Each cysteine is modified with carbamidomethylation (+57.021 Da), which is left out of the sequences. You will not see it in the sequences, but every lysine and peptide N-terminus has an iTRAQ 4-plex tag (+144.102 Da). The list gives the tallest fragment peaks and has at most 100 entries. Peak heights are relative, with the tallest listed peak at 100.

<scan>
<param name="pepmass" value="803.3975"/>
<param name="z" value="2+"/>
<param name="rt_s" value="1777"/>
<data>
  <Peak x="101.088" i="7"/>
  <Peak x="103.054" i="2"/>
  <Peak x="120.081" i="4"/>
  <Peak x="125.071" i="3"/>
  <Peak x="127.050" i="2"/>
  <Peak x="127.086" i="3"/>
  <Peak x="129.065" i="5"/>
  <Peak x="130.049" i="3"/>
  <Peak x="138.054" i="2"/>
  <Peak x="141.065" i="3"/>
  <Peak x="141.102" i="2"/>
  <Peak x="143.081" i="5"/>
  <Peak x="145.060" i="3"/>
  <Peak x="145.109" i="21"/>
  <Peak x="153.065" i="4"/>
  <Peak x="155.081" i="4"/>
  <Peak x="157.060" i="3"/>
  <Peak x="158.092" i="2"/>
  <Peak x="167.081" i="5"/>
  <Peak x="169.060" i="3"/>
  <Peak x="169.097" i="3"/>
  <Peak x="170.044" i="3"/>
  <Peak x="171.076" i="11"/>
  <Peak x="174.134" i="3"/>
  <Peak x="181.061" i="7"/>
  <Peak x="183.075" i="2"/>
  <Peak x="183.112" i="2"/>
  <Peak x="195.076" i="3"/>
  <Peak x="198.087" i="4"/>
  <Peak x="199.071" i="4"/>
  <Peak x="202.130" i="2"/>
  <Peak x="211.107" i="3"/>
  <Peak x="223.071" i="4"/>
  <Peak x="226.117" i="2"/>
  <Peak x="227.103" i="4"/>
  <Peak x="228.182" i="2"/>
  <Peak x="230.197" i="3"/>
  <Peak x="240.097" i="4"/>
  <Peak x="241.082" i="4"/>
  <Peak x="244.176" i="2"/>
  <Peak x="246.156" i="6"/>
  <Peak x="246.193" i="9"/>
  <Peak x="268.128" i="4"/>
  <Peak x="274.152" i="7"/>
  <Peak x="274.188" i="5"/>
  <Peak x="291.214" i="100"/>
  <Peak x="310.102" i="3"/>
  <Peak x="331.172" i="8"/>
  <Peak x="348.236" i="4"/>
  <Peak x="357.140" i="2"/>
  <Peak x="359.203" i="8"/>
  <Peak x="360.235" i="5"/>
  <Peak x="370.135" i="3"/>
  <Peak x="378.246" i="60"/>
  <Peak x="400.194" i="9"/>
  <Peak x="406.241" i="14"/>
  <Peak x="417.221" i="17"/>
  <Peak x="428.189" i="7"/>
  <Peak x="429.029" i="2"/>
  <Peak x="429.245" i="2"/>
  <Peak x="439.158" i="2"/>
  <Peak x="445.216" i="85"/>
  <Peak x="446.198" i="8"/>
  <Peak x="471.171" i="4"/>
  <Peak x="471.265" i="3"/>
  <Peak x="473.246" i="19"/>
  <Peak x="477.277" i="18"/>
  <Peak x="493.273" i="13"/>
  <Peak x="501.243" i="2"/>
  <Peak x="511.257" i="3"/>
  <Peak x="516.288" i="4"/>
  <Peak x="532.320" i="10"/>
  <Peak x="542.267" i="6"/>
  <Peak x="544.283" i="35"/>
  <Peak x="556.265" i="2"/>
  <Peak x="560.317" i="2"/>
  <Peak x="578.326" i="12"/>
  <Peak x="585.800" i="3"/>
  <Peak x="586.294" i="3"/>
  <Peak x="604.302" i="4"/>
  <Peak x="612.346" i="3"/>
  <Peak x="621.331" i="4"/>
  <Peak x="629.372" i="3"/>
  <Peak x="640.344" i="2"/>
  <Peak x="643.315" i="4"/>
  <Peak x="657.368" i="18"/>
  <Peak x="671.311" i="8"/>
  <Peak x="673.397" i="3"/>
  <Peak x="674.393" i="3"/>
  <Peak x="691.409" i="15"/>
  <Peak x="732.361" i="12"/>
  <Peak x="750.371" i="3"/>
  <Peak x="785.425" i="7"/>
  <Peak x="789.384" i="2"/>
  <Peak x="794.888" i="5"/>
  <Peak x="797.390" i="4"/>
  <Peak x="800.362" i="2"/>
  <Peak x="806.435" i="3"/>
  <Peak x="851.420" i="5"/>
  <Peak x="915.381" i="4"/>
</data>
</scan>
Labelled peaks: 145.11 = whole tag | 227.10 = internal-PE | 246.16 = a1 | 274.15 = b1 | 274.19 = y1-17 | 291.21 = y1 | 331.17 = b2 | 406.24 = y2 | 417.22 = a3 | 428.19 = b3-17 | 445.22 = b3 | 471.17 = internal-PEED | 477.28 = y3 | 542.27 = b4 | 560.32 = y4-18 | 578.33 = y4 | 643.32 = a5 | 671.31 = b5 | 673.40 = y5-18 | 691.41 = y5 | 794.89 = prec-17(2+) | 806.44 = y6 | 915.38 = b7
Putative peptide: EGNPEEDLTADK, very strong
Mods: only the fixed ones
Elemental formula: C61[13C]6H108N16[15N]2O27
Protein match: Macrophage-capping protein (CAPG, P40121)
Species: Homo sapiens
Observed mass: 1604.780 Da

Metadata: Sample: Homo sapiens. Experimental condition: material: brain vessel tissue; groups in itraq mix: control and three intracranial aneurysm subgroups (pooled). Proteins were proteolysed with trypsin. Note that the data were acquired on LTQ Orbitrap with HCD fragmentation.